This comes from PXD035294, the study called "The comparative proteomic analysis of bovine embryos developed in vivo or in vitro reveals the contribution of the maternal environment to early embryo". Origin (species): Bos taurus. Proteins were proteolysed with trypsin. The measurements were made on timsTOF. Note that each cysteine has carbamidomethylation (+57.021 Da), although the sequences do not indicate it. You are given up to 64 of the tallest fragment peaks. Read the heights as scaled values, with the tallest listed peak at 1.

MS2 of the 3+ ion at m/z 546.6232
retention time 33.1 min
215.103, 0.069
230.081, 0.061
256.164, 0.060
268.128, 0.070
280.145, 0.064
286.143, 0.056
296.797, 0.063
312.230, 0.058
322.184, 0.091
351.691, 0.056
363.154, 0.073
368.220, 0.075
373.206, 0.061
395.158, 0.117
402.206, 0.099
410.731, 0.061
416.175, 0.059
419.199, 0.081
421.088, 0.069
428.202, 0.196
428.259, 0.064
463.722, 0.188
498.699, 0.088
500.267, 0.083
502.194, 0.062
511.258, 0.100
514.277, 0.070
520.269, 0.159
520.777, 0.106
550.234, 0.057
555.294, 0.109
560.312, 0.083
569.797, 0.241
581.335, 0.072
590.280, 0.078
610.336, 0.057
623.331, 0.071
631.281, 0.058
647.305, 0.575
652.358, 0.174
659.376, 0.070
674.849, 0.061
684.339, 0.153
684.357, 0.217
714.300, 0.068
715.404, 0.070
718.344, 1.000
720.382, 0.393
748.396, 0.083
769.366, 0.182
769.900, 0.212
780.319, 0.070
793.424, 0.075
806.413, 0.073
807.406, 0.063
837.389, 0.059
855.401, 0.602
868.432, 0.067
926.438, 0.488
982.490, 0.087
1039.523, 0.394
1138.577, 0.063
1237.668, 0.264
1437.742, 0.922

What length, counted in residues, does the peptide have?
It has 17 residues.

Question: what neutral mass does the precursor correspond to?
A neutral mass of 1636.848 Da follows from (m/z − 1.00728) × 3.

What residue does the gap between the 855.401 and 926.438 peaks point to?
The difference is 71.037, which corresponds to alanine (A), residue mass 71.037.

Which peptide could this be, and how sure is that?
VTAEVVLAHAGSGSSPR
Match confidence: 99%

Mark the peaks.
215.10: y4-NH3++
322.18: int. LAH
419.20: y9-H2O++
428.20: y9++
463.72: y10++
500.27: b5
511.26: y11-H2O++
520.27: y11++
569.80: y12++
581.34: b6-H2O
590.28: y6
610.34: y13-H2O++
647.31: y7
674.85: b15-H2O++
718.34: y8
769.90: y16++
837.39: y9-H2O
855.40: y9
926.44: y10
1039.52: y11
1138.58: y12
1237.67: y13
1437.74: y15

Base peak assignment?
The peak at m/z 718.344 belongs to y8, i.e. the last 8 residues (AGSGSSPR), charge 1+.

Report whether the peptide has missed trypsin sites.
Missed cleavages: none.

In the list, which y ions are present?
y6, y7, y8, y9, y10, y11, y12, y13, y15 and y16.

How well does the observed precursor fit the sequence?
The m/z calculates to 546.6250, so the error is -3.4 ppm.